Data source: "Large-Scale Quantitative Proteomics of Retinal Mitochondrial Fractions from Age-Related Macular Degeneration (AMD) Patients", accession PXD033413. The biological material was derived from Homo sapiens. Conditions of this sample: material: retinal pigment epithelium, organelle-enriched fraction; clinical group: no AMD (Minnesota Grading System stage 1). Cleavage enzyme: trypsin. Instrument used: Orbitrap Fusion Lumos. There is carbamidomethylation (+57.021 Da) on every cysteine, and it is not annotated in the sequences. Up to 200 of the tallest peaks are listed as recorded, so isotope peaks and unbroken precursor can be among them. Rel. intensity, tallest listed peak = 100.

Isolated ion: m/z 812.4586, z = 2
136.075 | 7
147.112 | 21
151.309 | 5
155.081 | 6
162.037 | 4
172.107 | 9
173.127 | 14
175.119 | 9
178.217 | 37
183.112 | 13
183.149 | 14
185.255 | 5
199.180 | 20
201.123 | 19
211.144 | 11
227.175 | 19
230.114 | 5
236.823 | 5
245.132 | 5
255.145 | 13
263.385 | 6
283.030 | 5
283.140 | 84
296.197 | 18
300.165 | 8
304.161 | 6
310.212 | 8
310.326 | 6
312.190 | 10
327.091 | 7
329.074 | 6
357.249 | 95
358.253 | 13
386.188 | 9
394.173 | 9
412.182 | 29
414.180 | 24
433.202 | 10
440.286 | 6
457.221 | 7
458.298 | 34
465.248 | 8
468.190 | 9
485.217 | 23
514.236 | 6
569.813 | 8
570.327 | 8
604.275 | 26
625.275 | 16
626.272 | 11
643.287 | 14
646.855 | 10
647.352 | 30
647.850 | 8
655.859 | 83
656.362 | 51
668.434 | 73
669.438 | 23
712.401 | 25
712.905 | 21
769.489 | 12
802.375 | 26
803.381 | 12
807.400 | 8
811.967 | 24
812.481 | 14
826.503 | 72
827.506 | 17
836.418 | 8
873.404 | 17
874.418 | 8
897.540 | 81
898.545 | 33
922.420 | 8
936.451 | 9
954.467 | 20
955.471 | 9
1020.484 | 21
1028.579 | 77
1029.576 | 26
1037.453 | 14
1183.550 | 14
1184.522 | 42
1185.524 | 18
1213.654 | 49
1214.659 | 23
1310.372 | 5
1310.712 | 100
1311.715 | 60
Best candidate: ISLPGQMAGTPITPLK (0.99)
Intensity explained: 67%
Backbone bonds with an ion: 10 of 15
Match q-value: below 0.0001
Protein match: Golgi reassembly-stacking protein 2 (GORASP2, Q9H8Y8)
Taxon: Homo sapiens
Measured neutral mass: 1622.903 Da
Order not shown by the fragments: I1-S2, G5-Q6, G9-T10, P11-I12, P14-L15
Identified fragments: 147.112 -> y1; 357.249 -> y3; 458.298 -> y4; 668.434 -> y6; 826.503 -> y8; 897.540 -> y9; 1028.579 -> y10; 1213.654 -> y12; 1310.712 -> y13; 655.859 -> y13++; 712.401 -> y14++; 201.123 -> b2; 440.286 -> y4-H2O; 569.813 -> y11-H2O++; 646.855 -> y13-H2O++; 647.352 -> y13-NH3++; 183.112 -> b2-H2O; 296.197 -> b3-H2O; 173.127 -> a2; 155.081 -> int. PG; 183.149 -> int. LP-CO; 211.144 -> int. LP; 230.114 -> int. AGT; 283.140 -> int. PGQ; 312.190 -> int. TPI; 414.180 -> int. PGQM; 485.217 -> int. PGQMA; 358.253 -> y3 isotope; 647.850 -> y13-NH3++ isotope; 656.362 -> y13++ isotope; 669.438 -> y6 isotope; 712.905 -> y14++ isotope; 827.506 -> y8 isotope; 898.545 -> y9 isotope; 1029.576 -> y10 isotope; 1214.659 -> y12 isotope; 1311.715 -> y13 isotope